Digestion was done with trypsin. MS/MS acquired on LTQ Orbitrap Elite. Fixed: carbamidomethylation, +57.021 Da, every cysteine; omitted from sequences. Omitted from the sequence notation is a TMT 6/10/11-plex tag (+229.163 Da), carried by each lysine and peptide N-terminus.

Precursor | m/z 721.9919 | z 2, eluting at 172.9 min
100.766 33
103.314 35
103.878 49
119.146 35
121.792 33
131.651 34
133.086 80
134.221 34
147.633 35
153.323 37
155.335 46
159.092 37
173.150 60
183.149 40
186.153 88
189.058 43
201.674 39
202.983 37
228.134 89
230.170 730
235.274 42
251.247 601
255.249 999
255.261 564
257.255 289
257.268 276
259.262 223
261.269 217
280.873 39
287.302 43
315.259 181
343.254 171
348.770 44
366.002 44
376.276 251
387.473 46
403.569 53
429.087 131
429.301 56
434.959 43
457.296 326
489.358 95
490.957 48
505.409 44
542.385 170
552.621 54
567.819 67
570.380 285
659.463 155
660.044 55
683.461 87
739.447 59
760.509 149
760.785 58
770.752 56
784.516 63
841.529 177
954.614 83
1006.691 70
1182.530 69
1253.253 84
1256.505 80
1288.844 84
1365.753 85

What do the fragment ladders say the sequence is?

The precursor at m/z 721.9919 with charge 2+ has a neutral mass of 1441.969 Da.

y ladder as read from the C-terminus, with water plus a proton (19.018) as the base:
y1 376.276: +357.258 = K(+229.16)
y2 489.358: +113.082 = L/I
y4 659.463: +170.105 = perhaps A + V, or G + L/I (order unknown)
y5 760.509: +101.046 = T
Going from the last y ion to the whole peptide (MH+): 682.47 = a gap, not read here

b series, read from the N-terminus, starting from a proton (1.007):
b1 343.254: +342.247 = L/I with the terminal +229.16
b2 457.296: +114.042 = N
b3 570.380: +113.084 = L/I
b4 683.461: +113.081 = L/I
b5 784.516: +101.055 = T
b6 841.529: +57.013 = G
b7 954.614: +113.085 = L/I
MH+ - H2O - last b ion: 470.35 = perhaps K(+229.16) + L/I (order unknown)

It matches LNLLTGLLK, which is 1441.964 Da by calculation. The mass differences alone cannot distinguish L from I.

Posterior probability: 0.99
What each peak is:
* 230.170 = tag ion
* 315.259 = a1
* 343.254 = b1
* 376.276 = y1
* 429.301 = a2
* 457.296 = b2
* 489.358 = y2
* 542.385 = a3
* 570.380 = b3
* 659.463 = y4
* 683.461 = b4
* 760.509 = y5
* 784.516 = b5
* 841.529 = b6
* 954.614 = b7